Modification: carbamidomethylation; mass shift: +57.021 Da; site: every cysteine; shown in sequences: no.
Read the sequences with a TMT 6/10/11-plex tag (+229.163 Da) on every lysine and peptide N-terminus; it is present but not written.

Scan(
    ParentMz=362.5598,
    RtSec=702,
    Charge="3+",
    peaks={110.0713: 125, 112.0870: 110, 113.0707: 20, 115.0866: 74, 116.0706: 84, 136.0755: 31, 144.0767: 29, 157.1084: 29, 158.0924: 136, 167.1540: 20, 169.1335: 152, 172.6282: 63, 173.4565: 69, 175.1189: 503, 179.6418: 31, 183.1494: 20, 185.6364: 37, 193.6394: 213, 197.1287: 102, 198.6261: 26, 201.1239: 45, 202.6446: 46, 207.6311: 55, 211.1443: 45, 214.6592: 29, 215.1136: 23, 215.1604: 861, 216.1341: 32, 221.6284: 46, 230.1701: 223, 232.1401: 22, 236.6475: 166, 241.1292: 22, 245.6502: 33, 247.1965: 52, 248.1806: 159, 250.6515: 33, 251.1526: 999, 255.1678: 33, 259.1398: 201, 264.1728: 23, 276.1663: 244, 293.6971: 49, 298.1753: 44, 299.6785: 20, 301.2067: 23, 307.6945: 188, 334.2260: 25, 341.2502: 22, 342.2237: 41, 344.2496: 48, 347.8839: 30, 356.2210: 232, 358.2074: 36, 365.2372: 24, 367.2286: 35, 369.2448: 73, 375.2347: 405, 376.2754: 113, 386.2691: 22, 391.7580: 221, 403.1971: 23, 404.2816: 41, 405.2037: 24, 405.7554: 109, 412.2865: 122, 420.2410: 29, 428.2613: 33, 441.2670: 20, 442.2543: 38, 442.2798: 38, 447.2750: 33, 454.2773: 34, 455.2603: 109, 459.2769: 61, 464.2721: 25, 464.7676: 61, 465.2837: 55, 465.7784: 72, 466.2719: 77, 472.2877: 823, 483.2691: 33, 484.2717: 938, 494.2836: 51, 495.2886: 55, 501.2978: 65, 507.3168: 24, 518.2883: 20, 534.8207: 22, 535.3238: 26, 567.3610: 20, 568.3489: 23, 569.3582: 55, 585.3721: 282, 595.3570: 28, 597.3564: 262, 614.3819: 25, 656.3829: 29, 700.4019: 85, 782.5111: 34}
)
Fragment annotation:
112.0870  R-NH3 immonium
157.1084  y1-H2O
158.0924  y1-NH3
169.1335  PV-CO internal
175.1189  y1
183.1494  LP-CO internal
193.6394  b1++
197.1287  PV internal
201.1239  VT internal
211.1443  LP internal
230.1701  whole tag
236.6475  y4++
251.1526  b2++
259.1398  y2-NH3
276.1663  y2
298.1753  PVT internal
307.6945  b3++
356.2210  b4++
358.2074  y3-NH3
375.2347  y3
386.2691  b1
405.7554  b5++
447.2750  b6-H2O++
454.2773  y4-H2O
455.2603  y4-NH3
472.2877  y4
484.2717  b2-NH3
501.2978  b2
567.3610  y5-H2O
568.3489  y5-NH3
585.3721  y5
597.3564  b3-NH3
614.3819  b3
700.4019  y6
Peptide call: RDLPVTR 99%
Mods: only the fixed ones
Chemical formula: C44[13C]4H85N14[15N]O13
Monoisotopic mass: 1084.6556 Da
Precursor error: +1.8 ppm
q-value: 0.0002
Protein: F-actin-capping protein subunit alpha-3 (CAPZA3, Q96KX2)
Location: 258-264
Organism: Homo sapiens
Order not fixed by the main ion series: none

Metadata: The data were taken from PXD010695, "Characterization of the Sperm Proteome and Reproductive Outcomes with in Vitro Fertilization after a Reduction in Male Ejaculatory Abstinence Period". Species: Homo sapiens. Sample details: material: sperm from semen; clinical group: normal. Proteolysis: trypsin. Spectra from Orbitrap Fusion, fragmentation method HCD.